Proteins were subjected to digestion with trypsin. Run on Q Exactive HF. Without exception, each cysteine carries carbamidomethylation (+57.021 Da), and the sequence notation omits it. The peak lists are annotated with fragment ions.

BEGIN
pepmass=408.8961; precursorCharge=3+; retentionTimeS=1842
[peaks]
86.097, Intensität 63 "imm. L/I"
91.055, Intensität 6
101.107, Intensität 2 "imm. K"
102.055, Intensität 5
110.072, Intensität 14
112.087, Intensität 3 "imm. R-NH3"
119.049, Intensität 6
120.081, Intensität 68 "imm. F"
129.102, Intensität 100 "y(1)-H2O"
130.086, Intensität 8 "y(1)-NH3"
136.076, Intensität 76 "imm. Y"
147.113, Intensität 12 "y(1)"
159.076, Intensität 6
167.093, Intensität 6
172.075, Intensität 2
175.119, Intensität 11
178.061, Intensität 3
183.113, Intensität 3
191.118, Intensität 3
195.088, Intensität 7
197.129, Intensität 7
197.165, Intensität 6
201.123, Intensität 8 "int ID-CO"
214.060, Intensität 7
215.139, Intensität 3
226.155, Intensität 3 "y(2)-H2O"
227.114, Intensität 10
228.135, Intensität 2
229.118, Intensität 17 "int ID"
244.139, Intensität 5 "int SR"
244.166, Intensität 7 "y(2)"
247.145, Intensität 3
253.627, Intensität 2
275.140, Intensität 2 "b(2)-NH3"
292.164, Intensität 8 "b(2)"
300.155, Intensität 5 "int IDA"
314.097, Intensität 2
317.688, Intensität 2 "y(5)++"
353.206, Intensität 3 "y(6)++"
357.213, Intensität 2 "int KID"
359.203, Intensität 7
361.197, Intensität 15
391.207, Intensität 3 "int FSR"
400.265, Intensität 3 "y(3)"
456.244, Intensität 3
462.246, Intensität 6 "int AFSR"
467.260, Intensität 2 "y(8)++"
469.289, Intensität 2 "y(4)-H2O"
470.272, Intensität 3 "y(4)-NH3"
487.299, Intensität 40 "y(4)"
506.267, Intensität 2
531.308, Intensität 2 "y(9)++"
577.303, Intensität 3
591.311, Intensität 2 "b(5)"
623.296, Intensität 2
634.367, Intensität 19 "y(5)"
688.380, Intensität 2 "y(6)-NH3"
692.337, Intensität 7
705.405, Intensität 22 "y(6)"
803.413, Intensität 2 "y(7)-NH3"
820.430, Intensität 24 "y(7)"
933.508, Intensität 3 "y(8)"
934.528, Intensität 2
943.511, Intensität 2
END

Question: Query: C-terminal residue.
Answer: It is lysine (K).

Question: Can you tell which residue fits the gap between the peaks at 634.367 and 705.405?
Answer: The step is 71.038; alanine (A) has residue mass 71.037 and matches it.

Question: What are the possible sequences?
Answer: YKIDAFSRPK [secure]

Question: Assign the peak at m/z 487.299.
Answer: m/z 487.299 represents y(4), namely the last 4 residues (SRPK), charge 1+.